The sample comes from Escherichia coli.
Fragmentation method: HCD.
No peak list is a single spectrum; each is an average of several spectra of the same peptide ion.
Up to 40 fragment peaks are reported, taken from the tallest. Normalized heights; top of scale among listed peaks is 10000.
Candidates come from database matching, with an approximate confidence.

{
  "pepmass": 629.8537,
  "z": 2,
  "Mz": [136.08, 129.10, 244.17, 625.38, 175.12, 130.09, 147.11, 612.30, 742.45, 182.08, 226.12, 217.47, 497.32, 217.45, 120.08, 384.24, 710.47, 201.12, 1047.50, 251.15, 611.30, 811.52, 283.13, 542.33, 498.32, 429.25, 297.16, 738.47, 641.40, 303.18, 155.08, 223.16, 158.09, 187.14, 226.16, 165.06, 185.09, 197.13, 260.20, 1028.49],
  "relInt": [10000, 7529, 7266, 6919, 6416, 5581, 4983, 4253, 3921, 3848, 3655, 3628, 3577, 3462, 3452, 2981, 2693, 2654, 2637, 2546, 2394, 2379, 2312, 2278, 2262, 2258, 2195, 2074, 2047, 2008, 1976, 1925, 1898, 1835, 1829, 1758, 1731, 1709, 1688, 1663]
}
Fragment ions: 147.11 (y1 +K); 244.17 (y2 +P); 429.25 (y4 +GQ); 542.33 (y5 +L); 641.40 (y6 +V); 742.45 (y7 +T); 129.10 (y1-H2O); 130.09 (y1-NH3); 226.16 (y2-H2O)
Best match: GSGTTLTVLGQPK
Match confidence: firm
Chemical formula: C54H95N15O19
Theoretical neutral mass: 1257.6929 Da
Share of listed intensity explained: 29%
Bonds covered: 6 of 12